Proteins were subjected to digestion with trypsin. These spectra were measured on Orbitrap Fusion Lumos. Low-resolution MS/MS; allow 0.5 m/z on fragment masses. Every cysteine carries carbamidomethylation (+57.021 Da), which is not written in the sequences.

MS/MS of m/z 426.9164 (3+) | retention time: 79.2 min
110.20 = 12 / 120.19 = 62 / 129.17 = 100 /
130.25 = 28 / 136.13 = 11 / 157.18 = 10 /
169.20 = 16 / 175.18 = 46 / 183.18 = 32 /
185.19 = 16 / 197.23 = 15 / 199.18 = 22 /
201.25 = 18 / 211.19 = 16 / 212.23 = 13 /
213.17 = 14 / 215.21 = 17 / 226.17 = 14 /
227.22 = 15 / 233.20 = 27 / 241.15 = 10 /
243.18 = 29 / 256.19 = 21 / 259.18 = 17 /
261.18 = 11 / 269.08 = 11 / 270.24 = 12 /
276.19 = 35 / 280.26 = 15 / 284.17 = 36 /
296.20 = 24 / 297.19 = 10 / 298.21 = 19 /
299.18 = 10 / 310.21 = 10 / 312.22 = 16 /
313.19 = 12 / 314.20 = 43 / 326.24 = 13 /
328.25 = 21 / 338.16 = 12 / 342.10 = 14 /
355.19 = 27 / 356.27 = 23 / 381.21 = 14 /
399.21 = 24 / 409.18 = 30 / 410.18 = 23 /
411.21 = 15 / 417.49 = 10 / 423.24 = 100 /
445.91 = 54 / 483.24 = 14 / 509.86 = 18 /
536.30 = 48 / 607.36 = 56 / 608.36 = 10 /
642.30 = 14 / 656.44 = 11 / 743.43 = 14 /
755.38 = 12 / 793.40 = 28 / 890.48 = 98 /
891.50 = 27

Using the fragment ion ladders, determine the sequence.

The precursor ion (m/z 426.9164, charge 3+) has a neutral mass of 1277.727 Da.

y ladder as read from the C-terminus, with water plus a proton (19.018) as the base:
y1 175.18: +156.16 = R
y2 276.19: +101.01 = T
y3 423.24: +147.05 = F
y4 536.30: +113.06 = L/I
y5 607.36: +71.06 = A
y6 793.40: +186.04 = W
y7 890.48: +97.08 = P
Subtract the last y ion from the whole peptide (MH+): 388.25 = a gap, not read here

b series, N-terminal residue first, counted from a proton (1.007):
b2 261.18: +260.17 = a gap (could be E + M, or F + L/I, or L/I + M(+15.99), or P + Y, in either order)
b(n) 743.43: +482.25 = a gap, not read here

Between the cleavages of b 261.18 and y 890.48, by the precursor mass: 128.08 = K/Q

Result: [260.17 Da](K/Q)PWALFTR, incomplete where a mass is shown. L is written for L/I.

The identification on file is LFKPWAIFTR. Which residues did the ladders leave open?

LF accounts for the 260.17 gap (calc. 260.152).
Whole peptide: calculated 1277.728 Da, measured 1277.727.

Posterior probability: 99%
Peak annotations: y1 = 175.18 | y2 = 276.19 | y3 = 423.24 | y4 = 536.30 | y5 = 607.36 | y6 = 793.40 | y7 = 890.48 | y7^2 = 445.91 | y8^2 = 509.86 | b2 = 261.18 | b6 = 743.43 | y2-NH3 = 259.18 | b2-H2O = 243.18 | a2 = 233.20 | F immonium = 120.19 | y5 isotope = 608.36 | y7 isotope = 891.50